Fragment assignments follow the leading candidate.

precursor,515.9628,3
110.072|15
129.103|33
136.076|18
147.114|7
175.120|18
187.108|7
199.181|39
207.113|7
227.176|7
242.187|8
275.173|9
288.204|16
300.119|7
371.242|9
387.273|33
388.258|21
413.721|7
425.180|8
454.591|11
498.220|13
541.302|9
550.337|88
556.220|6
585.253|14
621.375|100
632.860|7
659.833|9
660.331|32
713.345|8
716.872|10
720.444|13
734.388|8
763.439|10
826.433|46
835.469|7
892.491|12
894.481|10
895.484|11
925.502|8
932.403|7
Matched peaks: immonium Y at 136.076, y1 at 175.120, b2 at 242.187, y2 at 288.204, internal SPD at 300.119, y3 at 387.273, b8++ at 413.721, internal PDLGD at 498.220, b5 at 541.302, y4 at 550.337, y5 at 621.375, y6 at 720.444, b8 at 826.433, y7 at 835.469, y8 at 892.491, b9 at 925.502
Match: LKSPDLGDVAYVLR, confident
Modified residues: none | Calculated monoisotopic mass: 1544.8562 Da | Precursor error: +6.7 ppm | Matched intensity: 57% | Bond coverage: 10 of 13 | Precursor neutral mass: 1544.867 Da
Another precursor seems to contribute: LISAEHMFIDIGAK (3+, m/z 515.61): y1 at 147.114, b2 at 227.176, y3 at 275.173, y4 at 388.258, y7 at 763.439, y8 at 894.481

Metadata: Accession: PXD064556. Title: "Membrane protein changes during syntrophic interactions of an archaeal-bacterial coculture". Organisms in this study: Nitratidesulfovibrio vulgaris str. Hildenborough and Methanococcus maripaludis S2. The sample: material: whole cells; medium: CCMA medium, anaerobic, 37 °C; time: stationary phase. Digest: trypsin. Instrument and fragmentation method: Orbitrap Exploris 480, HCD.